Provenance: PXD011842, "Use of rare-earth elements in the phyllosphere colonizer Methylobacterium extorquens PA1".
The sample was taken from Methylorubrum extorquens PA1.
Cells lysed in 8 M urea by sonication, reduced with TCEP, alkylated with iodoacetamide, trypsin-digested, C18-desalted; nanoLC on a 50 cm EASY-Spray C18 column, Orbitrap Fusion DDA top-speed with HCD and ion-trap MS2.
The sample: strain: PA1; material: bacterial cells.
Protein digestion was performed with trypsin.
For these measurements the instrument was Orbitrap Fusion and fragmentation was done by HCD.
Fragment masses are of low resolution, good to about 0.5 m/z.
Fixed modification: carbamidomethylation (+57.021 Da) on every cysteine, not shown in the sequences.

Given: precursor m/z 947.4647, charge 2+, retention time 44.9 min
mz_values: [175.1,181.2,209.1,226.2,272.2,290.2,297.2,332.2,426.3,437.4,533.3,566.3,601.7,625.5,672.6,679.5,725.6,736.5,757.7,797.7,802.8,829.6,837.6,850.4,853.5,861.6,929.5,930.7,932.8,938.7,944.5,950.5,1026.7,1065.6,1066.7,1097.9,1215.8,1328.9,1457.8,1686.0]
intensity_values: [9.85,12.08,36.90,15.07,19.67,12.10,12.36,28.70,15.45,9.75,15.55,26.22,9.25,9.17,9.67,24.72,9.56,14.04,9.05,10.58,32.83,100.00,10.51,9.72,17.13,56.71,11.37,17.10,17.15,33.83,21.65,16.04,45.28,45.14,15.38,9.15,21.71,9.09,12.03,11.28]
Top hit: HAVEELGTLDPQAGEEAK - almost certain
Modifications: none
Formula: C80H128N22O31
Calculated monoisotopic mass: 1892.9116 Da
Share of listed intensity explained: 57%
Bonds covered: 9 of 17
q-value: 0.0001
Protein: DNA repair protein RecN (recN, A0AAX3W9F3)
Residues: 192-209
Species: Methylorubrum extorquens
Neutral mass: 1892.915 Da
Order not fixed by the main ion series: H1-A2, V3-E4, P11-A13, G14-K18
Ion assignments: a2 (181.2), b2 (209.1), b3-H2O (290.2), b4 (437.4), y5 (533.3), b5 (566.3), b6 (679.5), b7 (736.5), y8 (829.6), b8 (837.6), b9-H2O (932.8), parent-H2O++ (938.7), y9 (944.5), b9 (950.5), b10 (1065.6), b10 isotope (1066.7), y12 (1215.8), y13 (1328.9), y14 (1457.8), y16 (1686.0)